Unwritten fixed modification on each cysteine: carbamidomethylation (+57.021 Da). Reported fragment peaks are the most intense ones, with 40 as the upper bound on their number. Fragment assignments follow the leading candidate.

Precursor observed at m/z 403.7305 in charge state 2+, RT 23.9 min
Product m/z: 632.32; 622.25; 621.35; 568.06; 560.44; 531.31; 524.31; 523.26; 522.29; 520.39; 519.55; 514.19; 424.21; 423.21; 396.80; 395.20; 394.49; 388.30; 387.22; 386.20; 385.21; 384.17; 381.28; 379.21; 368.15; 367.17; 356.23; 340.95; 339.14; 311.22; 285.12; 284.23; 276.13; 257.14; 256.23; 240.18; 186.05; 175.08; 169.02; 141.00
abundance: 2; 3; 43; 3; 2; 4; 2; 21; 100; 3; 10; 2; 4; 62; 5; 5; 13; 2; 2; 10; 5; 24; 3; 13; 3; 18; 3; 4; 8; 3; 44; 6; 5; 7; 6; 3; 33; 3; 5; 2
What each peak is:
mz,ion
175.08,y1
276.13,y2
423.21,y3
522.29,y4
621.35,y5
311.22,y5 2+
186.05,b2
285.12,b3
384.17,b4
531.31,b5
632.32,b6
169.02,b2-NH3
367.17,b4-NH3
514.19,b5-NH3
257.14,a3
356.23,a4
394.49,p-H2O 2+
385.21,b4 isotope
424.21,y3 isotope
523.26,y4 isotope
622.25,y5 isotope
Possible peptides:
1. ANVVFTR (near certain, 98%)
Formula: C36H59N11O10 | Theoretical neutral mass: 805.4446 Da | Precursor error: +2.2 ppm | Share of listed intensity explained: 81% | Backbone bonds with an ion: 5 of 6 | From protein: Uncharacterized protein (Q7BUC1) | Position in protein: 78-84 | Neutral mass: 805.446 Da | Stretches of unproven order: A1-N2

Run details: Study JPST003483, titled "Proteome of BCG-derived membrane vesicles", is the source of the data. Species sampled: Mycobacterium tuberculosis variant bovis BCG. Sample conditions: strain: BCG; material: membrane vesicles; extract: SDS-PAGE in-gel tryptic digest. Digestion was done with trypsin. What were the spectra measured on? LTQ Orbitrap Velos Pro. Low-resolution MS/MS; allow 0.5 m/z on fragment masses.